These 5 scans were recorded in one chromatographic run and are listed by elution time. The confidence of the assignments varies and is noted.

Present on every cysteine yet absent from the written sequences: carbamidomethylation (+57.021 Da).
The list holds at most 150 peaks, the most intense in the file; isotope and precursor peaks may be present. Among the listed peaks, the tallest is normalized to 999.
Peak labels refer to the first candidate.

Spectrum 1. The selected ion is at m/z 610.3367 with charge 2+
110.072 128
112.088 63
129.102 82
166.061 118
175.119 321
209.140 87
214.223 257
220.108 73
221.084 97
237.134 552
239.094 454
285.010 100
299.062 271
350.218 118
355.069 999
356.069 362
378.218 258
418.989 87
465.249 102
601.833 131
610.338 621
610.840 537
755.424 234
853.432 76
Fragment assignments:
mz,ion
175.12,y1
755.42,y6
378.22,y6^2
237.13,b2
350.22,b3
465.25,b4
853.43,y7-17
209.14,a2
610.34,precursor^2
110.07,immonium H
112.09,immonium R-17
610.84,precursor^2+i
Candidate peptides:
- VHIDHSLSRR [90%]
Cleavages seen: 4 of 9
Measured neutral mass: 1218.659 Da
Order not fixed by the main ion series: V1-H2, H5-R9

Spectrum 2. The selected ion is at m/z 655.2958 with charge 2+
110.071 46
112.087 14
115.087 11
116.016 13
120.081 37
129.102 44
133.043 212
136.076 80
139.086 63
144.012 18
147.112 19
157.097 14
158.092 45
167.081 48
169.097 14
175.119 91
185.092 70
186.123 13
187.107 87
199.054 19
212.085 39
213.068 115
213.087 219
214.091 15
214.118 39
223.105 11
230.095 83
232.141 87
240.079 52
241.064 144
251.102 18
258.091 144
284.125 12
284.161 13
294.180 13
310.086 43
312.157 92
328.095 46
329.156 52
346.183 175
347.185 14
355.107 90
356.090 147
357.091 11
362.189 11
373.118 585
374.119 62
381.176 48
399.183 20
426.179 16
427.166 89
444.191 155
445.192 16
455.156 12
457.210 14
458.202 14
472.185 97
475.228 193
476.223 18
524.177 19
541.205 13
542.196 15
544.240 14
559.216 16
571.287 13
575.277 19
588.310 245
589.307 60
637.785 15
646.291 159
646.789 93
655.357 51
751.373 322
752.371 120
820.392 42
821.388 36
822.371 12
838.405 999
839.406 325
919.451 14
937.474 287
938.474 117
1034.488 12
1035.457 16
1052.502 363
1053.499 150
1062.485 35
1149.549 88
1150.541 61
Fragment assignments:
mz,ion
175.12,y1
232.14,y2
346.18,y3
475.23,y4
588.31,y5
751.37,y6
838.41,y7
937.47,y8
1052.50,y9
1149.55,y10
575.28,y10^2
258.09,b2
373.12,b3
472.19,b4
559.22,b5
158.09,y1-17
329.16,y3-17
457.21,y4-18
458.20,y4-17
571.29,y5-17
820.39,y7-18
1034.49,y9-18
240.08,b2-18
355.11,b3-18
541.21,b5-18
133.04,a1
230.10,a2
444.19,a4
646.29,precursor-18^2
169.10,int. VS-18
185.09,int. PD-28
187.11,int. VS
213.09,int. PD
223.11,int. SY-28
251.10,int. SY
312.16,int. PDV
112.09,immonium R-17
136.08,immonium Y
214.09,int. PD+i
347.19,y3+i
374.12,b3+i
445.19,a4+i
646.79,precursor-18^2+i
752.37,y6+i
821.39,y7-18+i
839.41,y7+i
938.47,y8+i
1053.50,y9+i
Candidate peptides:
- CPDVSYIENGR [99%]
Cleavages seen: 10 of 10
Measured neutral mass: 1308.577 Da
Order not fixed by the main ion series: none

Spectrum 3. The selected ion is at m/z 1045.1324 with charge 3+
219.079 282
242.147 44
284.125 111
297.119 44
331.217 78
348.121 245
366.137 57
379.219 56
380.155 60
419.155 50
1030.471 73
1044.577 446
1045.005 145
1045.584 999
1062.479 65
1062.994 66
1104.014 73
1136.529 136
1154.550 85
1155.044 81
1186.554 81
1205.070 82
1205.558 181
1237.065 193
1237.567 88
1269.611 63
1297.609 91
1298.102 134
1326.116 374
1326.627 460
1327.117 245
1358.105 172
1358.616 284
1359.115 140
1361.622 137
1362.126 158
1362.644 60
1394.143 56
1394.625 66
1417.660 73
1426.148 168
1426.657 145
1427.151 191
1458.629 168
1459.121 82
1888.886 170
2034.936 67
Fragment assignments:
mz,ion
331.22,y2
379.22,y6^2
1062.48,y18^2
1186.55,y20^2
1237.07,y21^2
1358.11,y24^2
219.08,b2
348.12,b3
419.16,b4
1205.07,y21-64^2
1326.12,y24-64^2
284.13,b3-64
1237.57,y21^2+i
1326.63,y24-64^2+i
1327.12,y24-64^2+2i
1358.62,y24^2+i
1359.12,y24^2+2i
Candidate peptides:
- AM(+15.99)EAGGQTTFCLQM(+15.99)ENMASQASPSIERR [45%]
- AM(+15.99)EAGGQTTFCLQMENM(+15.99)ASQASPSIERR [45%]
Measured neutral mass: 3132.375 Da

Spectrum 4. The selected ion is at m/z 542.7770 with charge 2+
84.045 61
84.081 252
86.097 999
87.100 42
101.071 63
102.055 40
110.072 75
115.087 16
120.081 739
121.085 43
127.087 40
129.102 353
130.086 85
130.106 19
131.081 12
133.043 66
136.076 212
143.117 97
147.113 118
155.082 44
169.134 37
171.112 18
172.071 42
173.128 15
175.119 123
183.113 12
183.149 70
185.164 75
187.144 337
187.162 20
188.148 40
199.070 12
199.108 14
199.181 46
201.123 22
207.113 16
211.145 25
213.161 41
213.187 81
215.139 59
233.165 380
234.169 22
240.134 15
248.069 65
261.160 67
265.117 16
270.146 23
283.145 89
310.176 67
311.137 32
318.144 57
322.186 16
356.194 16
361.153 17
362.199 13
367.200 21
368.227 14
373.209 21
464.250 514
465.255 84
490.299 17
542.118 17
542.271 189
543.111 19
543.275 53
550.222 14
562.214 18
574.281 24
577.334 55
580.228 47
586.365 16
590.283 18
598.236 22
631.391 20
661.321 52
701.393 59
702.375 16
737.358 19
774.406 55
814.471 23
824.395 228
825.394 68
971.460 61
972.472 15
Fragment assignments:
mz,ion
147.11,y1
310.18,y2
367.20,y3
464.25,y4
577.33,y5
737.36,y6
824.40,y7
971.46,y8
261.16,b2
129.10,y1-18
130.09,y1-17
233.17,a2
127.09,int. PG-28
155.08,int. PG
183.15,int. LP-28
211.15,int. LP
248.07,int. SC
318.14,int. PGY
361.15,int. SCL
84.08,immonium K-17
86.10,immonium L/I
120.08,immonium F
133.04,immonium C(cam)
136.08,immonium Y
87.10,immonium L/I+i
121.09,immonium F+i
130.11,y1-18+i
234.17,a2+i
465.26,y4+i
825.39,y7+i
Candidate peptides:
- LFSCLPGYK [99%]
Cleavages seen: 8 of 8
Measured neutral mass: 1083.539 Da
Order not fixed by the main ion series: none

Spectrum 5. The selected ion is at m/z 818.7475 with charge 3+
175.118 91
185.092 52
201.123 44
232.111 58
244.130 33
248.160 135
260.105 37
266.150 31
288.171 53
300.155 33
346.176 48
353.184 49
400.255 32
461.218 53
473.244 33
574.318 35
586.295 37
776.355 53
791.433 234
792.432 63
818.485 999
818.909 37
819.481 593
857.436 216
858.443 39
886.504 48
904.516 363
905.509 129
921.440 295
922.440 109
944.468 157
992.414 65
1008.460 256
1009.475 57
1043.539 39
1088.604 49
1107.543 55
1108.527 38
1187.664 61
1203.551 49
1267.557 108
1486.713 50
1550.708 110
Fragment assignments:
mz,ion
248.16,y2
921.44,y8
461.22,y8^2
1008.46,y9
1107.54,y10
1267.56,y11
1550.71,y14
244.13,b2
791.43,b7
904.52,b8
1088.60,b10
1187.66,b11
574.32,y5-64
857.44,y8-64
944.47,y9-64
1043.54,y10-64
1486.71,y14-64
886.50,b8-18
185.09,int. PS
201.12,int. SI
232.11,int. VC-28
260.11,int. VC
300.16,int. DAI
792.43,b7+i
858.44,y8-64+i
922.44,y8+i
Candidate peptides:
- KDAIYSILPSVCVSPADM(+15.99)KDTK [90%]
Cleavages seen: 9 of 21
Measured neutral mass: 2453.221 Da
Order not fixed by the main ion series: K1-D2, A3-I7, P9-S10, P15-D20, T21-K22

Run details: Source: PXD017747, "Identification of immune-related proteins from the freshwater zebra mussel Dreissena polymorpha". Sample: Dreissena polymorpha. The digesting enzyme was trypsin. The instrument in this experiment was Q Exactive HF.